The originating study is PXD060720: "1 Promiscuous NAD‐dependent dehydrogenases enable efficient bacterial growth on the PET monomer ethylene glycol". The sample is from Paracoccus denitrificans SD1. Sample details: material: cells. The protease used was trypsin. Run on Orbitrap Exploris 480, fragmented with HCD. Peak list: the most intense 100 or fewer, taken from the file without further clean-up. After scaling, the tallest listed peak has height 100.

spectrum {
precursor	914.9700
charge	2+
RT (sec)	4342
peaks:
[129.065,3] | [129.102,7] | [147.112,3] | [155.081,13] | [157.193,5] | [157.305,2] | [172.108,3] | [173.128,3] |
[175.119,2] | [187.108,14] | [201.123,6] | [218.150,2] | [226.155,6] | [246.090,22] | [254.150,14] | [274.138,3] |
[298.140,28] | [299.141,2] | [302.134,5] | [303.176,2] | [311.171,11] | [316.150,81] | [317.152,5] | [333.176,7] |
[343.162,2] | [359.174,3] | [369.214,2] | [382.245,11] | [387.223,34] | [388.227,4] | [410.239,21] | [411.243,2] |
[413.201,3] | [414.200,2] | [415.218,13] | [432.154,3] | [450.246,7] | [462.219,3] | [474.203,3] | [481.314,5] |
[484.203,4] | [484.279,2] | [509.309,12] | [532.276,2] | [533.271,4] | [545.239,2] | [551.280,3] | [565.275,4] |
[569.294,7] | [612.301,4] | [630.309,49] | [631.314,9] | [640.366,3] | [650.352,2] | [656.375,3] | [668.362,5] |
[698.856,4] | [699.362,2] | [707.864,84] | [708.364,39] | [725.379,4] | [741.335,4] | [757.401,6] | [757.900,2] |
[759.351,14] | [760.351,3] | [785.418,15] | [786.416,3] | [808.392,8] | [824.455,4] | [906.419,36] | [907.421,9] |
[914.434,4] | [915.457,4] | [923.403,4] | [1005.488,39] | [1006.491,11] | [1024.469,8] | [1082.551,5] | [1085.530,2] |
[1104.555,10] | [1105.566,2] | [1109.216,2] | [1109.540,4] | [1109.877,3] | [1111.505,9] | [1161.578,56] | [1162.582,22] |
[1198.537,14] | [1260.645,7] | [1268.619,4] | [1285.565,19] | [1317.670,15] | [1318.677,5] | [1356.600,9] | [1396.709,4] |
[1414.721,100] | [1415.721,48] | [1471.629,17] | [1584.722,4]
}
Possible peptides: {"LSDVPGVGVVFEPAEGEK": "99%"}
Modified residues: none
Error: +0.0 ppm
Matched intensity: 77%
Bond coverage: 14 of 17
From protein: Isoleucine--tRNA ligase (ileS, A1B835)
Residues: 940-957
Protein's organism: Paracoccus denitrificans
Precursor neutral mass: 1827.925 Da
Explained peaks:
y1 147.112
y3 333.176
y4 462.219
y6 630.309
y7 759.351
y8 906.419
y9 1005.488
y10 1104.555
y11 1161.578
y12 1260.645
y13 1317.670
y14 1414.721
y14²⁺ 707.864
y15²⁺ 757.401
b2 201.123
b3 316.150
b4 415.218
b6 569.294
b7 668.362
b8 725.379
b9 824.455
y1-H2O 129.102
y6-H2O 612.301
y7-H2O 741.335
y14-H2O 1396.709
y14-H2O²⁺ 698.856
b3-H2O 298.140
b6-H2O 551.280
b7-H2O 650.352
a2 173.128
a4 387.223
a7 640.366
PG internal 155.081
VPG internal 254.150
SDV internal 302.134
PGVG internal 311.171
PGVGV internal 410.239
PAEGE internal 484.203
PGVGVV internal 509.309
b3-H2O iso1 299.141
b3 iso1 317.152
a4 iso1 388.227
PGVGV internal iso1 411.243
y6 iso1 631.314
y14-H2O²⁺ iso1 699.362
y14²⁺ iso1 708.364
y15²⁺ iso1 757.900
y7 iso1 760.351
y8 iso1 907.421
y9 iso1 1006.491
y10 iso1 1105.566
y11 iso1 1162.582
y13 iso1 1318.677
y14 iso1 1415.721
Probable second peptide in the scan: MNIDASSSTDSGVDFGAR (2+), giving y1 175.119, b2 246.090, y3 303.176, b3 359.174, y4 450.246, b4 474.203, b5 545.239, y5 565.275, y8 808.392, y10 1024.469, y11 1111.505, y12 1198.537, y13 1285.565, y14 1356.600, y15 1471.629, y16 1584.722